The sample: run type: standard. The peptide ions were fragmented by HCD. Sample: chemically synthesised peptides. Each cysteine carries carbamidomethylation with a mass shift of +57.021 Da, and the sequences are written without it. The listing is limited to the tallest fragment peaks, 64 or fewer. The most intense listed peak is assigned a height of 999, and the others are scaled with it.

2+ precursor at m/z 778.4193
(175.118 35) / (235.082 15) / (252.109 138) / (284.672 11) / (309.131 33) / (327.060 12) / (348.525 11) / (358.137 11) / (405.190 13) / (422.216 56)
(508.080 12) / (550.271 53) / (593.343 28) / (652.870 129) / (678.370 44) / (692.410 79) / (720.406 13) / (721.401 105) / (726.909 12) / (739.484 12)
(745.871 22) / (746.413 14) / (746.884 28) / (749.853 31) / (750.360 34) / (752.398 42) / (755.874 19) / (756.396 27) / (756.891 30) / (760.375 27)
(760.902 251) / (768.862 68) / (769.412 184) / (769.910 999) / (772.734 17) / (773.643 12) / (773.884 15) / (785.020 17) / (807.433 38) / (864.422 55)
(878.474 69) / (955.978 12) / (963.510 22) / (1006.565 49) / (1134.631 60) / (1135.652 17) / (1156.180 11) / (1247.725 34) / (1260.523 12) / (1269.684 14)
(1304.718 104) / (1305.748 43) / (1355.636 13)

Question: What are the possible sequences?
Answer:
* NHGLQKADVSAFLR, probability 0.99

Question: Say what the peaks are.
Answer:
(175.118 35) y1 / (235.082 15) b2-NH3 / (252.109 138) b2 / (284.672 11) n/a / (309.131 33) b3 / (327.060 12) n/a / (348.525 11) n/a / (358.137 11) n/a / (405.190 13) b4-NH3 / (422.216 56) b4
(508.080 12) n/a / (550.271 53) b5 / (593.343 28) y5 / (652.870 129) y12++ / (678.370 44) b6 / (692.410 79) y6 / (720.406 13) n/a / (721.401 105) y13++ / (726.909 12) n/a / (739.484 12) n/a
(745.871 22) n/a / (746.413 14) n/a / (746.884 28) n/a / (749.853 31) n/a / (750.360 34) n/a / (752.398 42) n/a / (755.874 19) n/a / (756.396 27) n/a / (756.891 30) n/a / (760.375 27) n/a
(760.902 251) n/a / (768.862 68) n/a / (769.412 184) precursor-H2O++ / (769.910 999) precursor-NH3++ / (772.734 17) n/a / (773.643 12) n/a / (773.884 15) n/a / (785.020 17) n/a / (807.433 38) y7 / (864.422 55) b8
(878.474 69) y8 / (955.978 12) n/a / (963.510 22) b9 / (1006.565 49) y9 / (1134.631 60) y10 / (1135.652 17) n/a / (1156.180 11) n/a / (1247.725 34) y11 / (1260.523 12) n/a / (1269.684 14) n/a
(1304.718 104) y12 / (1305.748 43) n/a / (1355.636 13) n/a

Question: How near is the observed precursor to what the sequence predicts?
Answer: The mass error is -1.7 ppm, as the calculated m/z is 778.4206.

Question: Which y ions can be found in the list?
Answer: y1, y5, y6, y7, y8, y9, y10, y11, y12 and y13.